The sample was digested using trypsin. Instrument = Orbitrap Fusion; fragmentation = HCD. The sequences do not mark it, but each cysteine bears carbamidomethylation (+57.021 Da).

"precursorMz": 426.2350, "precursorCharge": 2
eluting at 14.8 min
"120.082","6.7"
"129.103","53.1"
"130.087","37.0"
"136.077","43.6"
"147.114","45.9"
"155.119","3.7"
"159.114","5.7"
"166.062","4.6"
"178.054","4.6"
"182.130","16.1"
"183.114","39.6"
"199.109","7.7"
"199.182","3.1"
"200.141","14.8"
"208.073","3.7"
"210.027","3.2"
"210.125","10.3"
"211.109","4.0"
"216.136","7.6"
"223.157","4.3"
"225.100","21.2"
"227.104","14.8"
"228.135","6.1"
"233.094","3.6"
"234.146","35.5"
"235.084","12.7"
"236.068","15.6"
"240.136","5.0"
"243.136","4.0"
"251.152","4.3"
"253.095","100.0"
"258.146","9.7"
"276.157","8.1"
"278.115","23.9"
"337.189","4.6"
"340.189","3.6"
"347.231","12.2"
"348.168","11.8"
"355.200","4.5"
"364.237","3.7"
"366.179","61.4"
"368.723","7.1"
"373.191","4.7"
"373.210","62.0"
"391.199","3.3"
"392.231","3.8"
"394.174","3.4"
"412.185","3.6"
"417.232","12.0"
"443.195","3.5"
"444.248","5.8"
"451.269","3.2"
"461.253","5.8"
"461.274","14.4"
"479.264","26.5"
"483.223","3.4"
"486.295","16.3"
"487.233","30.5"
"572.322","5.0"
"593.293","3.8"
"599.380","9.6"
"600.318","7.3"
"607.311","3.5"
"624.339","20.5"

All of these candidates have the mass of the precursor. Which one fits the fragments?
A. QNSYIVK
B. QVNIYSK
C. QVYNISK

Option C.

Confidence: confident, 98%
Fragment ions: 129.103 (y1-H2O); 130.087 (y1-NH3); 136.077 (immonium Y); 147.114 (y1); 200.141 (a2); 210.125 (b2-H2O); 211.109 (b2-NH3); 216.136 (y2-H2O); 228.135 (b2); 234.146 (y2); 347.231 (y3); 373.191 (b3-H2O); 391.199 (b3); 417.232 (precursor-H2O++); 444.248 (y4-NH3); 461.274 (y4); 487.233 (b4-H2O); 600.318 (b5-H2O); 607.311 (y5-NH3); 624.339 (y5)